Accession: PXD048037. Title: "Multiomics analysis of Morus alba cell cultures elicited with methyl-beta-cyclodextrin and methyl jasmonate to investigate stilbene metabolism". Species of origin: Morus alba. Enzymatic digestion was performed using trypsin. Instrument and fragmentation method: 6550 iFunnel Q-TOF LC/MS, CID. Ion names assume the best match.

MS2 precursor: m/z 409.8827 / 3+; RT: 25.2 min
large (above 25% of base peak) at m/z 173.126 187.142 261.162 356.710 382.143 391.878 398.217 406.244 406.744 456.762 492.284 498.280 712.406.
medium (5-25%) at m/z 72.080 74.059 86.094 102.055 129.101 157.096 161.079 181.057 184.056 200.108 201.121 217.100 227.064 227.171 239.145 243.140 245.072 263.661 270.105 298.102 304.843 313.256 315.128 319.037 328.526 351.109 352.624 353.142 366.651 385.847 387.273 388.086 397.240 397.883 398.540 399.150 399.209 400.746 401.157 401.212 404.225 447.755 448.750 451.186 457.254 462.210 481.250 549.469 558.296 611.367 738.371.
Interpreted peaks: y_3 at 399.209, y_3^2 at 200.108, y_4 at 498.280, y_5 at 611.367, y_6 at 712.406, y_6^2 at 356.710, y_7^2 at 406.244, y_8^2 at 456.762, y_9^2 at 492.284, y_9^3 at 328.526, b_2 at 245.072, y_4-17 at 481.250, y_7-18^2 at 397.240, y_8-18^2 at 447.755, b_2-18 at 227.064, b_3-18 at 298.102, b_4-18 at 399.150, a_1 at 102.055, immonium V at 72.080, immonium T at 74.059, immonium L/I at 86.094
Assignment: EDATVTIVHSR 0.99
Precursor mass error: +0.6 ppm | Share of listed intensity explained: 41% | Backbone bonds with an ion: 7 of 10 | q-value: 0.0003 | From protein: Bifunctional protein FolD (L484_006559, W9RX84) | Location: 259-269 | Measured neutral mass: 1226.626 Da | Order not fixed by the main ion series: E1-D2, H9-R11